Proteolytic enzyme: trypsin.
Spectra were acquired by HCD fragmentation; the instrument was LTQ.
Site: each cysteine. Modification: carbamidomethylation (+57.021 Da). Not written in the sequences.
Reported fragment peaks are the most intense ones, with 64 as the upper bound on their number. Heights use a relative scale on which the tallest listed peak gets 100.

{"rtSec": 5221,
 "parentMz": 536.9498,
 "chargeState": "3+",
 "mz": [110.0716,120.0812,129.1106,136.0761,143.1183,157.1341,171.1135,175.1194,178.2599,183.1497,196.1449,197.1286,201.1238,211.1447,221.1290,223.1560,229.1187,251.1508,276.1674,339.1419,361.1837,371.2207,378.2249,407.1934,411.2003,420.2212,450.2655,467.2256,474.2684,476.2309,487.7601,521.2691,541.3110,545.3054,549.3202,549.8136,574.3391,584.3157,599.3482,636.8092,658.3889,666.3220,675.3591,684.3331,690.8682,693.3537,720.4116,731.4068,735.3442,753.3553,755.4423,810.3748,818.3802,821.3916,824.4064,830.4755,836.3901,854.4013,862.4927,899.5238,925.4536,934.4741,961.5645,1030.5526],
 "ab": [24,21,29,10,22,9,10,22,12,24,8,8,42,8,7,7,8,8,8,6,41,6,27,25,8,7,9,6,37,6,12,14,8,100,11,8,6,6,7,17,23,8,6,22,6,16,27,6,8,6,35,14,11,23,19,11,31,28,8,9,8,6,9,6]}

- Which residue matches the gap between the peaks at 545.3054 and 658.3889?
  Measured gap 113.0835 versus residue mass 113.0841: a match to leucine or isoleucine (L/I).

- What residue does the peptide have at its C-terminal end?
  Arginine, i.e. R.

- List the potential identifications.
  DIVNHSSTPIALGER
Probability correct: 99%

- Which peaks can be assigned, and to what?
  110.0716 H immonium, 143.1183 int(LG-CO), 171.1135 int(LG), 175.1194 y1, 183.1497 int(PI-CO), 201.1238 a2, 211.1447 int(PI), 229.1187 b2, 339.1419 int(NHS), 361.1837 y3, 378.2249 y7++, 467.2256 b9-H2O++, 474.2684 y4, 476.2309 b9++, 545.3054 y5, 584.3157 y11++, 658.3889 y6, 666.3220 b6, 690.8682 y13++, 735.3442 b7-H2O, 753.3553 b7, 755.4423 y7, 836.3901 b8-H2O, 854.4013 b8, 1030.5526 y10

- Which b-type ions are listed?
  b2, b6, b7, b8 and b9.